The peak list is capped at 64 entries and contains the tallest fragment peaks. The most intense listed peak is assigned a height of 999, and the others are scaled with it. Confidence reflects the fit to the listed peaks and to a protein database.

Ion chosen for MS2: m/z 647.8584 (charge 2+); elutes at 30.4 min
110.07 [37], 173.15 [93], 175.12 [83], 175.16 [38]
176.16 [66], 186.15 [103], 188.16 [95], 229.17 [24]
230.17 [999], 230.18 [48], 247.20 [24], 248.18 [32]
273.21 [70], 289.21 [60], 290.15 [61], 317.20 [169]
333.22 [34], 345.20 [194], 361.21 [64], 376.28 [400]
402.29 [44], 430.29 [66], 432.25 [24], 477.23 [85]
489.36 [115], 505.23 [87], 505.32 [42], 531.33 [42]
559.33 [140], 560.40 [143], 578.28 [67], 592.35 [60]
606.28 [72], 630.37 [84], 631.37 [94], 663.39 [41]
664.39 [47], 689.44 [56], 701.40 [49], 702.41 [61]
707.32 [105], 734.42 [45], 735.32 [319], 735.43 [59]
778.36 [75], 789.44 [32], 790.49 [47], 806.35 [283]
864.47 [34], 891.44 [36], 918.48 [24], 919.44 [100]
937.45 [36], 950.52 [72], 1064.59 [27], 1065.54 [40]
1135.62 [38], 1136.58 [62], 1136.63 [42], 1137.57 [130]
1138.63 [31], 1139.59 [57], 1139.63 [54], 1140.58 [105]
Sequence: [TMT6plex]-DC[Carbamidomethyl]TEALK[TMT6plex]
How sure: near certain, 99%
Chemical formula: C49[13C]8H97N11[15N]2O18S
Precursor error: +1.4 ppm
Intensity explained: 57%
Species: Homo sapiens
Order taken from the database: none
Identified fragments:
110.07 [37] <?>, 173.15 [93] <?>, 175.12 [83] <?>, 175.16 [38] <?>
176.16 [66] <?>, 186.15 [103] <?>, 188.16 [95] <?>, 229.17 [24] <?>
230.17 [999] <intact tag>, 230.18 [48] <?>, 247.20 [24] <?>, 248.18 [32] <?>
273.21 [70] <?>, 289.21 [60] <?>, 290.15 [61] <?>, 317.20 [169] <a1>
333.22 [34] <?>, 345.20 [194] <b1>, 361.21 [64] <?>, 376.28 [400] <y1>
402.29 [44] <?>, 430.29 [66] <?>, 432.25 [24] <?>, 477.23 [85] <a2>
489.36 [115] <y2>, 505.23 [87] <b2>, 505.32 [42] <?>, 531.33 [42] <?>
559.33 [140] <?>, 560.40 [143] <y3>, 578.28 [67] <a3>, 592.35 [60] <?>
606.28 [72] <b3>, 630.37 [84] <?>, 631.37 [94] <?>, 663.39 [41] <?>
664.39 [47] <?>, 689.44 [56] <y4>, 701.40 [49] <?>, 702.41 [61] <?>
707.32 [105] <a4>, 734.42 [45] <?>, 735.32 [319] <b4>, 735.43 [59] <?>
778.36 [75] <a5>, 789.44 [32] <?>, 790.49 [47] <y5>, 806.35 [283] <b5>
864.47 [34] <?>, 891.44 [36] <a6>, 918.48 [24] <?>, 919.44 [100] <b6>
937.45 [36] <?>, 950.52 [72] <y6>, 1064.59 [27] <?>, 1065.54 [40] <?>
1135.62 [38] <?>, 1136.58 [62] <?>, 1136.63 [42] <?>, 1137.57 [130] <?>
1138.63 [31] <?>, 1139.59 [57] <?>, 1139.63 [54] <?>, 1140.58 [105] <?>

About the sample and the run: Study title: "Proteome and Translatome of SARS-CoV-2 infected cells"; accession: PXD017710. The sample is from Homo sapiens. The digestion used trypsin. Data were collected with HCD fragmentation on Q Exactive HF.